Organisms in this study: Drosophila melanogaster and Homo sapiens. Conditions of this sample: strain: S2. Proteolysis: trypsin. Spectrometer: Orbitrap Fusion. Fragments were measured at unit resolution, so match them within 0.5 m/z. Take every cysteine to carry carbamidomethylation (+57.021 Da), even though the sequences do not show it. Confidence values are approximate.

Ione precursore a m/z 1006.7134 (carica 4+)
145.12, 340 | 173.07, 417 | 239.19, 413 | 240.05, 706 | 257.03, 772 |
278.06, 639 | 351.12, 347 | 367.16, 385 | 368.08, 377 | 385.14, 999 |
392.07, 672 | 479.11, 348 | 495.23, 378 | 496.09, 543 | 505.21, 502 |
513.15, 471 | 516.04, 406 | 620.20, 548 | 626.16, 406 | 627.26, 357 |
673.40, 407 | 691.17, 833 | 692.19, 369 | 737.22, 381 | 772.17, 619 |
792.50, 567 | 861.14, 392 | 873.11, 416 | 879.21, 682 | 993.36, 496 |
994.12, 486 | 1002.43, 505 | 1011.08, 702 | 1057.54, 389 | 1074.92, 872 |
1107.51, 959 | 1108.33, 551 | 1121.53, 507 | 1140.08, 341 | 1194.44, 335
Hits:
1. TASQQQQQQQQQHSQQQQQQQQQQNNSTADLNMK (0.90)
PTMs: none | Error: +0.3 ppm | Cleavages seen: 15 of 33 | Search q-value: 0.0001 | From protein: LP18708p (nocte, Q9W2U7) | Taxon: Drosophila melanogaster | Residues whose order the peaks leave open: T1-A2, S3-Q5, Q8-S14, M33-K34
Marked peaks: 145.12 -> a2; 173.07 -> b2; 278.06 -> y2; 392.07 -> y3; 505.21 -> y4; 516.04 -> b5; 620.20 -> y5; 691.17 -> y6; 692.19 -> y6 13C; 772.17 -> b7; 792.50 -> y7; 879.21 -> y8; 993.36 -> y9; 1011.08 -> b17(2+); 1074.92 -> b18(2+); 1107.51 -> y10; 1108.33 -> y10 13C; 1194.44 -> y20(2+)